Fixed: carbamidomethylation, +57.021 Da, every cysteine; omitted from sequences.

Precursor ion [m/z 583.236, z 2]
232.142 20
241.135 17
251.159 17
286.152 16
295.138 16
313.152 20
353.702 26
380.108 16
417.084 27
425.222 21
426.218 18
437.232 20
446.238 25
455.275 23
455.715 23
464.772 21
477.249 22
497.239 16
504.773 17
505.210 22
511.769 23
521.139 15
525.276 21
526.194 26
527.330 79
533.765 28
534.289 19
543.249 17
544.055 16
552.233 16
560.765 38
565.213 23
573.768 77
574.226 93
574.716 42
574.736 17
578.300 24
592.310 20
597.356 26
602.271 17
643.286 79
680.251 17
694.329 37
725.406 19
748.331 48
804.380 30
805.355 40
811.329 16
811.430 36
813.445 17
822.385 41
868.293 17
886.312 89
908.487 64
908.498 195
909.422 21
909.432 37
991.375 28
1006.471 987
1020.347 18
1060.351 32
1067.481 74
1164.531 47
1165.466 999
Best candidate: REEADFY[Phospho]R, 90%
Molecular formula: C47H69N14O19P; Monoisotopic mass: 1164.4601 Da; Share of listed intensity explained: 7%; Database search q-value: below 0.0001; Observed mass: 1164.457 Da
Fragment assignments:
- b2, 286.152
- y3, 565.213
- p-H2O(2+), 574.226
- p-NH3(2+), 574.716
- y4, 680.251
- b6, 748.331
- b7, 991.375

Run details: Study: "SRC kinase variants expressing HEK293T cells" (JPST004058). Organism: Homo sapiens. Recorded for this sample: strain: HEK293T; material: cell lysate; extract: TiO2 phosphopeptide enrichment. Proteins were subjected to digestion with trypsin.